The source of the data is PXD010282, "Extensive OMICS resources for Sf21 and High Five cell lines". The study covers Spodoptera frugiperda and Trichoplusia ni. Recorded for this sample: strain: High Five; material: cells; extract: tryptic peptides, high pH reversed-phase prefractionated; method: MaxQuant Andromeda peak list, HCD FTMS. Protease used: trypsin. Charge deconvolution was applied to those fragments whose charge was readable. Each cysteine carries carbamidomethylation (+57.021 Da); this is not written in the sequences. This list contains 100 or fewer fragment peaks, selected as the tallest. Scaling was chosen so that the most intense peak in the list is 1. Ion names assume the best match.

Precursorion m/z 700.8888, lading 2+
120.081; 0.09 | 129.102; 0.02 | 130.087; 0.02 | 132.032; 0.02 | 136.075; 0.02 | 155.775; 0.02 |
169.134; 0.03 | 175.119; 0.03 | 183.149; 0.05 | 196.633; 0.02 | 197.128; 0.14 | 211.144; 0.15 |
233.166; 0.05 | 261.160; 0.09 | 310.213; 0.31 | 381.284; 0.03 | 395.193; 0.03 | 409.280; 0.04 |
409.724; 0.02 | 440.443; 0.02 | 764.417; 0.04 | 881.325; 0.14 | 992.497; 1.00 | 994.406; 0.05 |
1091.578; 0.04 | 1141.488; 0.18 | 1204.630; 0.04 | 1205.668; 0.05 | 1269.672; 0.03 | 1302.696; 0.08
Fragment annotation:
175.119	y1 +R
992.497	y8
1091.578	y9 +V
197.128	b2 +VP
310.213	b3 +I
409.280	b4 +V
169.134	a2
381.284	a4
183.149	PI-CO internal
211.144	PI internal
120.081	Imm-F
Proposed sequence: VPIVPMFTQNVR, probability 90%
Formula: C64H105N17O16S | Calculated monoisotopic mass: 1399.7646 Da | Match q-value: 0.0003 | Protein: Transmembrane protein 68 isoform X1 (LOC113494290, A0A7E5VJ55) | Protein positions: 254-265 | Precursor neutral mass: 1399.763 Da | Residues the ladder does not order: V1-P2, P5-V11